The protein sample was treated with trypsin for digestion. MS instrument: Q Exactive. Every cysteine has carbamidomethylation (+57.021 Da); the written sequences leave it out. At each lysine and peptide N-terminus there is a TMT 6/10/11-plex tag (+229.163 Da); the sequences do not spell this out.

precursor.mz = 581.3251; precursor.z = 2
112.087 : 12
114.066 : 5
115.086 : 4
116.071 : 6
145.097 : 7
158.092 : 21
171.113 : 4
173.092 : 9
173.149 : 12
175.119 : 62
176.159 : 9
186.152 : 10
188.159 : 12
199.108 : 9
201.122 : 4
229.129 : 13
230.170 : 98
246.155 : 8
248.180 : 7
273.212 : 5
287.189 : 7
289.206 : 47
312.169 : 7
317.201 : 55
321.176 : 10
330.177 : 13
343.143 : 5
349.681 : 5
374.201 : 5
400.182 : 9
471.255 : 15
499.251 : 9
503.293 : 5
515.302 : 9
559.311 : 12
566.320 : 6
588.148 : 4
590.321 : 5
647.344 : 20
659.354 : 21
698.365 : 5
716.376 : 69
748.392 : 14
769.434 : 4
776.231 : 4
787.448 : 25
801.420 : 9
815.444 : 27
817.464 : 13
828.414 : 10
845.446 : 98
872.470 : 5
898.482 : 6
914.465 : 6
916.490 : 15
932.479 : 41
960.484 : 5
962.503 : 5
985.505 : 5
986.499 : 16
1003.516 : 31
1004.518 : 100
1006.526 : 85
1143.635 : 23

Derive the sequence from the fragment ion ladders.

The precursor ion (m/z 581.3251, charge 2+) has a neutral mass of 1160.636 Da.

y-ion series, C-terminus onward, starting at 19.018 (water plus a proton):
y1 175.119: +156.101 = R
y2 246.155: +71.036 = A
y? 503.293: +257.138 = a gap that could be R + T
y? 590.321: +87.028 = S
y? 647.344: +57.023 = G
y? 748.392: +101.048 = T
y? 845.446: +97.054 = P
From: last y ion; to: whole peptide (MH+); difference: 316.20 = S with the terminal +229.16

b ions: N-terminus first, starting mass one proton (1.007):
b1 317.201: +316.194 = S with the terminal +229.16
b3 515.302: +198.101 = a gap that could be P + T
b5 659.354: +144.052 = a gap that could be G + S
b6 716.376: +57.022 = G
b7 815.444: +99.068 = V
b8 916.490: +101.046 = T
Interval from the last b ion to the full peptide (MH+ less H2O): 227.14 = a gap that could be A + R, or L/I + N, or Q + V

The peptide comes out as SPTGSGVTAR, calculated mass 1160.635 Da.

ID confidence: very high
Ion assignments: 230.170: tag ion | 845.446: y(9) | 716.376: b(6) | 175.119: y(1) | 317.201: b(1) | 289.206: a(1) | 815.444: b(7) | 787.448: a(7) | 158.092: y(1)-17 | 659.354: b(5) | 647.344: y(7) | 916.490: b(8) | 748.392: y(8) | 229.129: y(2)-17 | 330.177: y(3)-17 | 112.087: R-17 immonium | 828.414: y(9)-17 | 515.302: b(3) | 173.092: internal-TA | 499.251: internal-PTGSGV | 400.182: internal-PTGSG | 199.108: internal-PT | 246.155: y(2) | 145.097: internal-TA-28 | 898.482: b(8)-18 | 503.293: y(5) | 590.321: y(6) | 698.365: b(6)-18 | 201.122: internal-VT | 171.113: internal-PT-28